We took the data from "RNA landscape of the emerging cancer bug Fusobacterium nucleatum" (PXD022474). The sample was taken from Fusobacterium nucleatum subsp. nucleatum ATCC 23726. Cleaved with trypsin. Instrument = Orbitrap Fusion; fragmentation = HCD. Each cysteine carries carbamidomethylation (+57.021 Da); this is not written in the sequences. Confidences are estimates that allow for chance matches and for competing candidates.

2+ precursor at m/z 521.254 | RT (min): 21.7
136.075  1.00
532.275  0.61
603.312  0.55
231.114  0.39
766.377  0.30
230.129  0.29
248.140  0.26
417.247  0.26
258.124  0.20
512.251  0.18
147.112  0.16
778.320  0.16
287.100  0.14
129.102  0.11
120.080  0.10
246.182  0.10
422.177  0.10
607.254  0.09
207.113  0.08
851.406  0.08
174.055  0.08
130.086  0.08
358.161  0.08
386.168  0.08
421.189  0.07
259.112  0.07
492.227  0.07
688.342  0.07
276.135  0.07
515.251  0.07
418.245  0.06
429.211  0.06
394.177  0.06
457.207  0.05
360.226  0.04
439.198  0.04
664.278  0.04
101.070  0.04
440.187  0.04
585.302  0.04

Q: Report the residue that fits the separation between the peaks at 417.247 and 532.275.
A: The observed gap, 115.028, agrees with the residue mass of asparagine (N) with deamidation, 115.027.

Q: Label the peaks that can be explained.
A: 136.075: Y immonium | 532.275: y5 | 603.312: y6 | 766.377: y7 | 248.140: a2 | 417.247: y4 | 258.124: b2-H2O | 512.251: parent-H2O 2+ | 147.112: y1 | 778.320: b7-H2O | 287.100: internal-N[Deamidated]GN | 129.102: y1-H2O | 120.080: F immonium | 246.182: y2 | 422.177: b3-NH3 | 607.254: b5-H2O | 130.086: y1-NH3 | 386.168: internal-N[Deamidated]GNV | 421.189: b3-H2O | 259.112: b2-NH3 | 492.227: b4-H2O | 276.135: b2 | 515.251: y5-NH3 | 360.226: y3 | 439.198: b3 | 664.278: b6-H2O | 101.070: a1

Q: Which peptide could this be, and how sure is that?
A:
- QFYAN[Deamidated]GNVK - 0.98

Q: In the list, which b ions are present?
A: b2 and b3.